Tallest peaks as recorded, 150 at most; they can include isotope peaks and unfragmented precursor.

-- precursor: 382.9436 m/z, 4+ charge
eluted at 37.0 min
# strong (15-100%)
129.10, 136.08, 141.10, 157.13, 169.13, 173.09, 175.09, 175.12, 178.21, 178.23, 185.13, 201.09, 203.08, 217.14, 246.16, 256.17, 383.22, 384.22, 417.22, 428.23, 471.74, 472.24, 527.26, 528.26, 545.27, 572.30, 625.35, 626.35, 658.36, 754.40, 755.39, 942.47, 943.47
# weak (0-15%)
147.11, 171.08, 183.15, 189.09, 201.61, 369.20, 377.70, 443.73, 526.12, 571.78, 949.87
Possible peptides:
1) ALAMAESTEK[+114.0429]HAR	99%
Calculated mass: 1527.7464 Da | Cleavages seen: 9 of 12 | Source protein: E3 ubiquitin-protein ligase HUWE1 (HUWE1, Q7Z6Z7) | Location: 2163-2175 | Taxon: Homo sapiens | Order taken from the database: A1-L2, A5-E6, K10-H11
Interpreted peaks: 175.12 [y1], 246.16 [y2], 625.35 [y4], 754.40 [y5], 377.70 [y5^2], 428.23 [y6^2], 942.47 [y7], 471.74 [y7^2], 571.78 [y9^2], 185.13 [b2], 256.17 [b3], 527.26 [y8-H2O^2], 369.20 [b4-H2O], 157.13 [a2], 171.08 [int(ST-H2O)], 173.09 [int(AE-CO)], 175.09 [int(AM-CO)], 189.09 [int(ST)], 201.09 [int(AE)], 203.08 [int(AM)], 472.24 [y7^2 iso1], 755.39 [y5 iso1]

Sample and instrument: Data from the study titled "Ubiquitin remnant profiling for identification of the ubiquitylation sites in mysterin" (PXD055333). Sample organism: Homo sapiens. The sample: strain: HEK293T; material: cells; genotype: mysterin RING finger and RZ finger mutant (H4014N/H4509A) overexpression; extract: K-ε-GG ubiquitin remnant peptide enrichment. The protease used was trypsin. Fragment spectra were generated by HCD and measured on Orbitrap Fusion Lumos.